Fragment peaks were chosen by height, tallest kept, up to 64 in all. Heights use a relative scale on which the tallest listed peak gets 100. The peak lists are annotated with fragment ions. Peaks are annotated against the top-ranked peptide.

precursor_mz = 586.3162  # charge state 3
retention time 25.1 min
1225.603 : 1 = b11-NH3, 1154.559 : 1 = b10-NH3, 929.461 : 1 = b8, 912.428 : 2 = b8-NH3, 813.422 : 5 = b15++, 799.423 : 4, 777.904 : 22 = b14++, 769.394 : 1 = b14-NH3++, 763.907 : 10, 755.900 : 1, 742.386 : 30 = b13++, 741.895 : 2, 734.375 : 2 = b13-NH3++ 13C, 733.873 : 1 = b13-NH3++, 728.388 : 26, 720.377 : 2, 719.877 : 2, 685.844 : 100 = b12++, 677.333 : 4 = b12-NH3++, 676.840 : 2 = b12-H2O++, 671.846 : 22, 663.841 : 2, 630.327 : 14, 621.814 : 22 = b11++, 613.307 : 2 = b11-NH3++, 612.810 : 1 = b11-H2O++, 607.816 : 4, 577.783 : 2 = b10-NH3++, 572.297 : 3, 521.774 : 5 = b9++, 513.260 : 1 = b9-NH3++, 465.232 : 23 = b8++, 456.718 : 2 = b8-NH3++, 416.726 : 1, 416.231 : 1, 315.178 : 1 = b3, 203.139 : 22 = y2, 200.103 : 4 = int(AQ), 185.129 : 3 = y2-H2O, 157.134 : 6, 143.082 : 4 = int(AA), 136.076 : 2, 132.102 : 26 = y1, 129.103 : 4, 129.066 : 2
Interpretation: SARQRNTDLEAQLAAL
Confidence: very strong
Also possible: -
Elemental formula: C72H125N25O26; Theoretical neutral mass: 1755.9228 Da; Backbone bonds with an ion: 8 of 15; Order not fixed by the main ion series: S1-R3, Q4-D8, E10-A11

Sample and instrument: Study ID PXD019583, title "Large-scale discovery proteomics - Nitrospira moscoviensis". The sample analysed here came from Nitrospira moscoviensis. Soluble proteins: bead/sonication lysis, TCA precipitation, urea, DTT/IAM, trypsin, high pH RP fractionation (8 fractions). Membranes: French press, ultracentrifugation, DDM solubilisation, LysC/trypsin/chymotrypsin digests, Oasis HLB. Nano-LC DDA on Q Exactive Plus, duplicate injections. Conditions of this sample: strain: M-1; genome: NZ_CP011801.1; material: cells; medium: NOB mineral salts medium with nitrite; setting: membrane bioreactor, steady state; extract: membrane protein fraction (DDM solubilised). The digest was prepared with chymotrypsin.